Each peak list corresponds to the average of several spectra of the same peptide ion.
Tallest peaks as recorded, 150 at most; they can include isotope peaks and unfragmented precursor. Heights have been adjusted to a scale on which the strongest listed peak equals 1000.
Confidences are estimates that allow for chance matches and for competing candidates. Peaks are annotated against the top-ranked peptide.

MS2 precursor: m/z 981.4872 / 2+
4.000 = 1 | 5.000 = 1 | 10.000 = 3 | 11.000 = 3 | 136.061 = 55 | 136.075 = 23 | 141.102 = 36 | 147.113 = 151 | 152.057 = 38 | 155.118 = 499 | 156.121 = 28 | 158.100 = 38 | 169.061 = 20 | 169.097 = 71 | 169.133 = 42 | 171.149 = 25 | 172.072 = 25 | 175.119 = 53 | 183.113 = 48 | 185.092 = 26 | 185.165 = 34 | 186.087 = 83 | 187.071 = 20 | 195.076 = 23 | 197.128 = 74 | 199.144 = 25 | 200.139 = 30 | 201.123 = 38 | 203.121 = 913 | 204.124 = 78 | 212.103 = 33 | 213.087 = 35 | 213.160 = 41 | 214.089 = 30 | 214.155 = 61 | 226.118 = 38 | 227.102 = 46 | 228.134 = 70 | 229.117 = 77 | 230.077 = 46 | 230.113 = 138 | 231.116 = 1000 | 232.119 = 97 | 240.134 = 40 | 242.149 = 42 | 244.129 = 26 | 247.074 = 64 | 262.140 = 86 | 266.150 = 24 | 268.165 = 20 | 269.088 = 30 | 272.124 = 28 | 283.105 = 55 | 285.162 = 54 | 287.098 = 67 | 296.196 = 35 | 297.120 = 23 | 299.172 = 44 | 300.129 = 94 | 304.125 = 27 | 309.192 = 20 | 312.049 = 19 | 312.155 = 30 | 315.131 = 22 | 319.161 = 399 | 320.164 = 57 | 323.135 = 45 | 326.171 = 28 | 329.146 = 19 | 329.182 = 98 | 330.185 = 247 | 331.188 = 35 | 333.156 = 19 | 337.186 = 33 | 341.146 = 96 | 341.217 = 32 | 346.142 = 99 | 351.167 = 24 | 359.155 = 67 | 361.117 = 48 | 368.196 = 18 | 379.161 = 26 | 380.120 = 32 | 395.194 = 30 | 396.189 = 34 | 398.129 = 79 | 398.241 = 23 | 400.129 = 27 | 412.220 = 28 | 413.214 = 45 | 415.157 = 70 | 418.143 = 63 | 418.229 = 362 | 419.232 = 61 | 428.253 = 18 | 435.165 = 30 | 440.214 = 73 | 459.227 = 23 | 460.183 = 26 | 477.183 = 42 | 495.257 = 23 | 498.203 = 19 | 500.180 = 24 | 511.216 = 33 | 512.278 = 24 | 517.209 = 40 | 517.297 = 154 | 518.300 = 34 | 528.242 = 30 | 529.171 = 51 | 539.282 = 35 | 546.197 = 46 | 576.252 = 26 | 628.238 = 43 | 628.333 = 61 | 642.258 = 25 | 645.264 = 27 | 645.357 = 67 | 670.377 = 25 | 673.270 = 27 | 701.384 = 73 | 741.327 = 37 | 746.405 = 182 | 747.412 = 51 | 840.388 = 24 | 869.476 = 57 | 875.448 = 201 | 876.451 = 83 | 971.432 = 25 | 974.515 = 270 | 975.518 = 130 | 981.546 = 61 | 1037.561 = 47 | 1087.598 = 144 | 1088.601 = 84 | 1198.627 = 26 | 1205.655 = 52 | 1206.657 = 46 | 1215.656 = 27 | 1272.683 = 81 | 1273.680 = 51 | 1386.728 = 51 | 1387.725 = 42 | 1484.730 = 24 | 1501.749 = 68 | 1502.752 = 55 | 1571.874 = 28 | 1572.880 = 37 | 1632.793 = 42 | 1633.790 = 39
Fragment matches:
147.11 y1
262.14 y2
319.16 y3
418.23 y4
517.30 y5
645.36 y6
746.41 y7
875.45 y8
974.52 y9
1087.60 y10
1215.66 y11
1272.68 y12
1386.73 y13
1501.75 y14
1632.79 y15
231.12 b2
330.19 b3
576.25 b5
244.13 y2-18
628.33 y6-17
1198.63 y11-17
1484.73 y14-17
673.27 b6-17
971.43 b9-17
203.12 a2
171.15 internal VV-28
172.07 internal NG
185.17 internal IV-28
186.09 internal GQ
199.14 internal VV
200.14 internal QV-28
201.12 internal VE-28
212.10 internal TQ-18
213.16 internal IV
214.16 internal QI-28
228.13 internal QV
229.12 internal VE
230.08 internal DN
230.11 internal TQ
242.15 internal QI
247.07 internal MD
272.12 internal VGD
287.10 internal DNG
299.17 internal GQI
300.13 internal NGQ
329.18 internal TQV
341.15 internal ETQ-18
341.22 internal QIV
346.14 internal VMD
359.16 internal ETQ
361.12 internal MDN
398.24 internal GQIV
413.21 internal NGQI
415.16 internal DNGQ
418.14 internal MDNG
428.25 internal TQVV
460.18 internal VMDN
477.18 internal MVMD
204.12 a2 13C
232.12 b2 13C
320.16 y3 13C
331.19 b3 13C
419.23 y4 13C
518.30 y5 13C
747.41 y7 13C
876.45 y8 13C
975.52 y9 13C
1088.60 y10 13C
1273.68 y12 13C
1387.73 y13 13C
1502.75 y14 13C
1633.79 y15 13C
Leading candidate: VMVMDNGQIVETQVVGDK, high, 99%
Modified residues: none
Calculated monoisotopic mass: 1960.9598 Da
Bonds covered: 16 of 17
Residues the ladder does not order: V1-M2

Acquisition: The sample comes from Escherichia coli. MS/MS fragmentation: HCD.